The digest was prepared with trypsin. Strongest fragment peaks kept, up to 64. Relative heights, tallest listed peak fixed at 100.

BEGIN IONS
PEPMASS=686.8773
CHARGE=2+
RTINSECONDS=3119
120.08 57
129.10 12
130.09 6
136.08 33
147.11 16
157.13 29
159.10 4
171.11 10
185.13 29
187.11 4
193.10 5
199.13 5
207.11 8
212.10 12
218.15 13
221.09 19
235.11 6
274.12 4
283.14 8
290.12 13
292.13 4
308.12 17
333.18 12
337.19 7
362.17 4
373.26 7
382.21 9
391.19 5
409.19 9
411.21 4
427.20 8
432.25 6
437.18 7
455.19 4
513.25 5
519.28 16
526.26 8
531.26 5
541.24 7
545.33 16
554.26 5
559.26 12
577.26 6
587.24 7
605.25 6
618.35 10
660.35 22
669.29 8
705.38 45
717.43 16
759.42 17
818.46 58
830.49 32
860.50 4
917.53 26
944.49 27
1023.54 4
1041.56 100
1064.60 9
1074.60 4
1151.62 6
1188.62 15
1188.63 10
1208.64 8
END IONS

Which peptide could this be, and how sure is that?
AIFPNAVDGDLLK, high, 99%

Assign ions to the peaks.
immonium F: 120.08
y1-H2O: 129.10
y1-NH3: 130.09
y1: 147.11
a2: 157.13
b2: 185.13
int(PNA): 283.14
int(PNAV): 382.21
b5-NH3: 526.26
y5: 545.33
y6: 660.35
y7: 759.42
y9: 944.49
y10-H2O: 1023.54
y10: 1041.56
y11: 1188.62
b12-H2O: 1208.64

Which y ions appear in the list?
y1, y5, y6, y7, y9, y10 and y11.